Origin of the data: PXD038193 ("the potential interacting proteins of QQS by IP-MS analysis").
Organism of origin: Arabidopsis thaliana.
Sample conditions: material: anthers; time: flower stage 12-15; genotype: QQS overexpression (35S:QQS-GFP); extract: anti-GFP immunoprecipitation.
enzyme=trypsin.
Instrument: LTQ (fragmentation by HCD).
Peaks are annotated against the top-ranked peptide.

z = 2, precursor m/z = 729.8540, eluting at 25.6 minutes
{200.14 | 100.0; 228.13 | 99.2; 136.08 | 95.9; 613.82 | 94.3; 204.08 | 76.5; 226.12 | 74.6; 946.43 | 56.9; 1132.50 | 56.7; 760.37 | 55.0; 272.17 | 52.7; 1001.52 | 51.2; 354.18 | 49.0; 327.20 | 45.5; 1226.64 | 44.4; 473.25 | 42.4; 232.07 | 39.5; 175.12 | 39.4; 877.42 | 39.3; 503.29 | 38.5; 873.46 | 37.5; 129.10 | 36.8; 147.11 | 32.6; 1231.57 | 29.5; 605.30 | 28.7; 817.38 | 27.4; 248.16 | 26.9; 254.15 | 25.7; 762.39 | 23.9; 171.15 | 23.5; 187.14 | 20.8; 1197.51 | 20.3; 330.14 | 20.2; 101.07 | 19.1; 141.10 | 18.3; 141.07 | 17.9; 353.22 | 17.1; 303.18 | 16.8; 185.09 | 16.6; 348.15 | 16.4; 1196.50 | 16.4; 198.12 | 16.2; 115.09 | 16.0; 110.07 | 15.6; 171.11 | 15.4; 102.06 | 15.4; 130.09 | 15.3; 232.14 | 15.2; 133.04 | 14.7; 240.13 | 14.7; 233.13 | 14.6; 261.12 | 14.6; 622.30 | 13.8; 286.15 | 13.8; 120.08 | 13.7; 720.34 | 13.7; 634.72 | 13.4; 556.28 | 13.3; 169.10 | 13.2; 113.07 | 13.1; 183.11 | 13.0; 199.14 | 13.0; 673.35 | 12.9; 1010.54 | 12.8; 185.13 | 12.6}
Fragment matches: 175.12 -> y1; 232.14 -> y2; 473.25 -> y5; 817.38 -> y8; 1132.50 -> y10; 1231.57 -> y11; 228.13 -> b2; 327.20 -> b3; 200.14 -> a2; 102.06 -> immonium E
Putative IDs:
* NIVWETNEPGSGR (high, 99%)
Modifications: none | Theoretical neutral mass: 1457.6899 Da | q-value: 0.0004 | Protein's organism: Arabidopsis thaliana | Measured neutral mass: 1457.693 Da